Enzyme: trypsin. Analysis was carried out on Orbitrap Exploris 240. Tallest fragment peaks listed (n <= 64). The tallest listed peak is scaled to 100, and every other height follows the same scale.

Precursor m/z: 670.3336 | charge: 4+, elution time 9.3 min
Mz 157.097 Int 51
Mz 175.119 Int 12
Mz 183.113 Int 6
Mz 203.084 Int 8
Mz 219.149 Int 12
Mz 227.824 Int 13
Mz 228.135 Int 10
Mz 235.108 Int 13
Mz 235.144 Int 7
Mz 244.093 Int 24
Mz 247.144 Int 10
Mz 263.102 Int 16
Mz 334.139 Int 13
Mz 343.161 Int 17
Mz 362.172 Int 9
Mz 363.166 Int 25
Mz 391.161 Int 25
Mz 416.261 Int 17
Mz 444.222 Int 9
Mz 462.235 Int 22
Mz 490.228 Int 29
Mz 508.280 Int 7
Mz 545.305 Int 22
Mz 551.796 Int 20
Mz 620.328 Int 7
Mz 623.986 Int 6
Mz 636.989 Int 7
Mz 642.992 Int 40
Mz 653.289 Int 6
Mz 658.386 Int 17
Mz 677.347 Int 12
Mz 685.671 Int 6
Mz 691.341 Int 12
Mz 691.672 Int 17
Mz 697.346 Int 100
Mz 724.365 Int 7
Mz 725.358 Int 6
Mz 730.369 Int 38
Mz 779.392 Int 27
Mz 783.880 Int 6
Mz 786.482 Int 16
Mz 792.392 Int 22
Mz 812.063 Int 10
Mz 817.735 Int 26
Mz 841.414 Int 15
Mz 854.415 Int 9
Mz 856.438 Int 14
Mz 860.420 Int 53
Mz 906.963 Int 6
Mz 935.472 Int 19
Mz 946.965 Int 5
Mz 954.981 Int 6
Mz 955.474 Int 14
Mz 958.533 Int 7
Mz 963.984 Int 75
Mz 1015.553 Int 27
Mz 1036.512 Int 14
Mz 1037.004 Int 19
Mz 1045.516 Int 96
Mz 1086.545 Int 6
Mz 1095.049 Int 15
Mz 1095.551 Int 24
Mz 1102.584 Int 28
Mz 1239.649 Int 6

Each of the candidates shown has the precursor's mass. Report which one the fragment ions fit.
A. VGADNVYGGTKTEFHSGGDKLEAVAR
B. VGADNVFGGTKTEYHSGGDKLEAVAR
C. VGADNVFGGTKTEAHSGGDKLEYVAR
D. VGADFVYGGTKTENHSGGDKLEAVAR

Choice D (VGADFVYGGTKTENHSGGDKLEAVAR). Matched b and y fragment ions: 19 for A, 19 for B, 10 for C and 33 for D.

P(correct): 99%
Peak identities: 157.097 is b2 | 175.119 is y1 | 219.149 is internal FV-CO | 228.135 is b3 | 235.108 is internal DF-CO | 244.093 is internal EN | 247.144 is internal FV | 263.102 is internal DF | 334.139 is internal ADF | 343.161 is b4 | 362.172 is internal DFV | 391.161 is internal GADF | 416.261 is y4 | 462.235 is a5 | 490.228 is b5 | 508.280 is y10 2+ | 545.305 is y5 | 551.796 is y11 2+ | 620.328 is y12 2+ | 623.986 is y18 3+ | 642.992 is y19 3+ | 658.386 is y6 | 677.347 is y13 2+ | 697.346 is y20 3+ | 730.369 is y21 3+ | 779.392 is y22 3+ | 783.880 is y15-NH3 2+ | 786.482 is y7 | 792.392 is y15 2+ | 817.735 is y23 3+ | 841.414 is y24 3+ | 856.438 is y16 2+ | 860.420 is y25 3+ | 906.963 is y17 2+ | 935.472 is y18 2+ | 954.981 is y19-H2O 2+ | 955.474 is y19-NH3 2+ | 958.533 is y9 | 963.984 is y19 2+ | 1015.553 is y10 | 1036.512 is y20-H2O 2+ | 1037.004 is y20-NH3 2+ | 1045.516 is y20 2+ | 1086.545 is y21-NH3 2+ | 1095.049 is y21 2+ | 1095.551 is b11 | 1102.584 is y11 | 1239.649 is y12